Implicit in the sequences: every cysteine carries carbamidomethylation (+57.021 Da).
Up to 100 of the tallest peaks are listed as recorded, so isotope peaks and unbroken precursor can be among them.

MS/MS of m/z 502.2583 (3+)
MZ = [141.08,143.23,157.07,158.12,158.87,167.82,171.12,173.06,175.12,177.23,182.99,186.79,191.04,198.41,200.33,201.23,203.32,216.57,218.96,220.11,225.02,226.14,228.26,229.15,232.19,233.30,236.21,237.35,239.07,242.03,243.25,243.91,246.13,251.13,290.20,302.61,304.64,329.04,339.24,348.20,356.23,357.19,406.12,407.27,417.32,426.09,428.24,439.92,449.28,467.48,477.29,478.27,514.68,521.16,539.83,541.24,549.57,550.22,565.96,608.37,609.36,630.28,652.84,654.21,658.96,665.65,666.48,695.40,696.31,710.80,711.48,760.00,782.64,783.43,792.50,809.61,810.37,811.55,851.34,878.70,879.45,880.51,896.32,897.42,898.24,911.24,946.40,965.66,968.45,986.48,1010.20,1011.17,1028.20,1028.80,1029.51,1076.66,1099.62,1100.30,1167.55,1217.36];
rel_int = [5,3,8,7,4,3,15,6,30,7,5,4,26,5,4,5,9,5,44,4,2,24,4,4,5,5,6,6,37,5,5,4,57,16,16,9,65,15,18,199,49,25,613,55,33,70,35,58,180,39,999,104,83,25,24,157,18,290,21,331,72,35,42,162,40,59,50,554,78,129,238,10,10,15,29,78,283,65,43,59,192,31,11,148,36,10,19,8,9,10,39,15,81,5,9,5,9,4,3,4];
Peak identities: {"175.12": "y(1)", "246.13": "y(2)", "406.12": "y(3)", "477.29": "y(4)", "239.07": "y(4)++", "608.37": "y(5)", "304.64": "y(5)++", "695.40": "y(6)", "348.20": "y(6)++", "851.34": "y(8)", "426.09": "y(8)++", "428.24": "b(5)", "541.24": "b(6)", "654.21": "b(7)", "711.48": "b(8)", "356.23": "b(8)++", "810.37": "b(9)", "897.42": "b(10)", "449.28": "b(10)++", "1028.20": "b(11)", "514.68": "b(11)++", "550.22": "b(12)++", "630.28": "b(13)++", "417.32": "y(8)-H2O++", "658.96": "y(13)-H2O++", "792.50": "b(9)-H2O", "879.45": "b(10)-H2O", "407.27": "y(3) isotope", "478.27": "y(4) isotope", "609.36": "y(5) isotope", "811.55": "b(9) isotope", "880.51": "b(10)-H2O isotope", "898.24": "b(10) isotope"}
Likeliest peptide: LGAN[Deamidated]AILGVSMACAR
Confidence: 95%
Next best: none in contention
Modifications: deamidation on N4
Elemental formula: C62H109N19O20S2
Theoretical neutral mass: 1503.7538 Da
Error: -0.5 ppm
Bonds covered: 10 of 14
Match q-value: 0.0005
Protein match: Enolase (eno, P37869)
Precursor neutral mass: 1503.753 Da
Residues the ladder does not order: L1-A5

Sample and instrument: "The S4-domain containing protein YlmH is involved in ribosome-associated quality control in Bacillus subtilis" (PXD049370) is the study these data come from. Sampled organism(s): Bacillus subtilis subsp. subtilis str. 168. Sample details: strain: 168; material: cells; medium: LB; extract: anti-FLAG affinity pull-down, in-gel tryptic digest. Protein digestion was performed with trypsin. MS instrument: Q Exactive Plus. Fragments were measured at unit resolution, so match them within 0.5 m/z.